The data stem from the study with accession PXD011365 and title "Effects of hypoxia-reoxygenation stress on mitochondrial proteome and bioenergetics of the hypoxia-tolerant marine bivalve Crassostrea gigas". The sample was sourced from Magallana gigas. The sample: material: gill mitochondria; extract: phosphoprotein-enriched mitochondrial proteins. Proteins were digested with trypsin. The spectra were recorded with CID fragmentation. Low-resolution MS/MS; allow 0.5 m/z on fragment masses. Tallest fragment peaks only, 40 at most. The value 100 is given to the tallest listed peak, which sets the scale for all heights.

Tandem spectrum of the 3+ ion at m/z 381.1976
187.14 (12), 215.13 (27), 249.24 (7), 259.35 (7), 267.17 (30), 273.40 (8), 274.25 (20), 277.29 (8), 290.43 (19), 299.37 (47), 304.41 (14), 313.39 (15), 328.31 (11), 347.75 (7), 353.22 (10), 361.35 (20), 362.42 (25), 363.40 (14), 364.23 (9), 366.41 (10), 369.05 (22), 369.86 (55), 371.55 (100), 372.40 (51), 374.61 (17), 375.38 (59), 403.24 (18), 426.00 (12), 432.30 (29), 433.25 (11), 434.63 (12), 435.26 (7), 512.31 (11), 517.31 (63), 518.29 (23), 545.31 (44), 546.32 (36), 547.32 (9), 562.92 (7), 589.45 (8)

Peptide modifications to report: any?
Modified: yes (carbamidomethylation on C1).

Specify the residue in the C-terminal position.
Arginine (R)

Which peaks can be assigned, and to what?
| m/z | ion |
|---|---|
| 259.35 | y4(2+) |
| 274.25 | y2 or b2 |
| 304.41 | b5-H2O(2+) |
| 313.39 | b5(2+) |
| 366.41 | y6(2+) |
| 375.38 | precursor-H2O(3+) |
| 403.24 | y3 |
| 434.63 | y7(2+) or b7(2+) |
| 512.31 | b4 |
| 517.31 | y4 |
| 518.29 | y4 isotope |

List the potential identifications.
C[Carbamidomethyl]LHTINEVR, confident, 99%

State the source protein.
Uncharacterized protein (CGI_10004099, K1QI52), residues 133 to 141; the same sequence is also encoded elsewhere (other genes: 2).

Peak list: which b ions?
b4 and b5.

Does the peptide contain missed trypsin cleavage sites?
Count: 0.

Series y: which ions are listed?
y3, y4 and y6.